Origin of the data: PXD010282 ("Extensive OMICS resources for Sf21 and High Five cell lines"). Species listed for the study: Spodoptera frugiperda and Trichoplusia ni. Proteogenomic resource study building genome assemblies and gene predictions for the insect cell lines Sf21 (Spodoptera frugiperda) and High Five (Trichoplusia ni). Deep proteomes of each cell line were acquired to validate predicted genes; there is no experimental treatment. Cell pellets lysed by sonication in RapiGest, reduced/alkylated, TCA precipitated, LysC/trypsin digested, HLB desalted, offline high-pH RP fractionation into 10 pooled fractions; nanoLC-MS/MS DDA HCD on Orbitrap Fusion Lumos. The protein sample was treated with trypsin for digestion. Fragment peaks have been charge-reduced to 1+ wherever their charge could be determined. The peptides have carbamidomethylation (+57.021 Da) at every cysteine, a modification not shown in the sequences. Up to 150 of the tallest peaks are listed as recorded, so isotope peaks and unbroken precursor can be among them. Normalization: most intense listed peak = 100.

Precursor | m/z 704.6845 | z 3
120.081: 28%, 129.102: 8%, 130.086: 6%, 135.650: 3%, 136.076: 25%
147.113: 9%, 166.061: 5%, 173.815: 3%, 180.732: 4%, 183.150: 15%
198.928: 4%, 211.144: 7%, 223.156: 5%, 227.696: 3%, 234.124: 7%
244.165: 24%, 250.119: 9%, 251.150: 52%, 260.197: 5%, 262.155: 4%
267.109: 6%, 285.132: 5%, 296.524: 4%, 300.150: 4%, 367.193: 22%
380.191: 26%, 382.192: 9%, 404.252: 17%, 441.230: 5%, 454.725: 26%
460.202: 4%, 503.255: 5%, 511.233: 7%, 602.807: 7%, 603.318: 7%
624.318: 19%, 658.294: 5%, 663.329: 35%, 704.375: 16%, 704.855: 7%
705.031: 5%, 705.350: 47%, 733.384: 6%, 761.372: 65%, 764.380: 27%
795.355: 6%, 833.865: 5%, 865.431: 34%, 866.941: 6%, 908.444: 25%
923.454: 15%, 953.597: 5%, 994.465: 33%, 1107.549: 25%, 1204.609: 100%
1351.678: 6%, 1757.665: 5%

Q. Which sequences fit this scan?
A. LHEPFHFPLETTGSDGSLK
Match confidence: 99%
Other contenders: -

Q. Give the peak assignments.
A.
1204.609 y12
761.372 b6
251.150 b2
663.329 y7
865.431 y9
994.465 y10
120.081 imm(F)
764.380 y8
454.725 b7 2+
380.191 b3
1107.549 y11
908.444 b7
624.318 b5
404.252 y4
183.150 int PL-CO
147.113 y1
129.102 y1-H2O
211.144 int PL
602.807 y12 2+
511.233 int HEPF
866.941 y16 2+
733.384 a6
267.109 int HE
130.086 y1-NH3
1351.678 y13
260.197 y2
503.255 b8 2+
223.156 a2

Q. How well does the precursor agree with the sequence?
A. The mass error is -0.3 ppm, as the calculated m/z is 704.6847.

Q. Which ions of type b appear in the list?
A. b2, b3, b5, b6, b7 and b8.